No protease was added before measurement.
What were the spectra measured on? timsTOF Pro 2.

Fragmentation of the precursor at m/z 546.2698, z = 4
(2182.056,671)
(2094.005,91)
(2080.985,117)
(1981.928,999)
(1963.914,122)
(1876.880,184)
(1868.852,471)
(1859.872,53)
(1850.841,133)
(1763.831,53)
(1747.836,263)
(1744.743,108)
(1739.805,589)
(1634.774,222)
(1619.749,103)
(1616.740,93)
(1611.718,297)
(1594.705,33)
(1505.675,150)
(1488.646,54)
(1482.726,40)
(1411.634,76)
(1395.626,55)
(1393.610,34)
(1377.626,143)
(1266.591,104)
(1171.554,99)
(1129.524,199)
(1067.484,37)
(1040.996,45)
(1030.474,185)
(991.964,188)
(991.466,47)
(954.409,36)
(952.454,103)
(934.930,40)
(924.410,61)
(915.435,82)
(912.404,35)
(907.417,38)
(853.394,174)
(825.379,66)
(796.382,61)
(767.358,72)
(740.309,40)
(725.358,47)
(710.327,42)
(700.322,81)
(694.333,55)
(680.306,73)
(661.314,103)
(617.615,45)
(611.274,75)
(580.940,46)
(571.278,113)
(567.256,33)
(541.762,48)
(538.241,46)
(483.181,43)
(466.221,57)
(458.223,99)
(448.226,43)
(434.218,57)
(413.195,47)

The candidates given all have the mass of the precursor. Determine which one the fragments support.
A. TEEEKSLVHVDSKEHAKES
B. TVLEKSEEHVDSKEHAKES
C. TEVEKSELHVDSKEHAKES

Choose B, TVLEKSEEHVDSKEHAKES. In terms of matched b and y ions, the counts are 12 for A, 20 for B and 12 for C.

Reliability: 0.99
What each peak is:
y_4	434.218
y_5 +H	571.278
y_6 +E	700.322
y_8 +SK	915.435
y_8++	458.223
y_9 +D	1030.474
y_10 +V	1129.524
y_11 +H	1266.591
y_12 +E	1395.626
y_14 +SE	1611.718
y_15 +K	1739.805
y_16 +E	1868.852
y_16++	934.930
y_17 +L	1981.928
y_17++	991.466
y_17+++	661.314
y_18 +V	2080.985
y_18++	1040.996
y_18+++	694.333
b_13	1482.726
y_12-H2O	1377.626
y_16-H2O	1850.841
y_17-H2O	1963.914
p-H2O++++	541.762
p	2182.056
int(SEEH)	483.181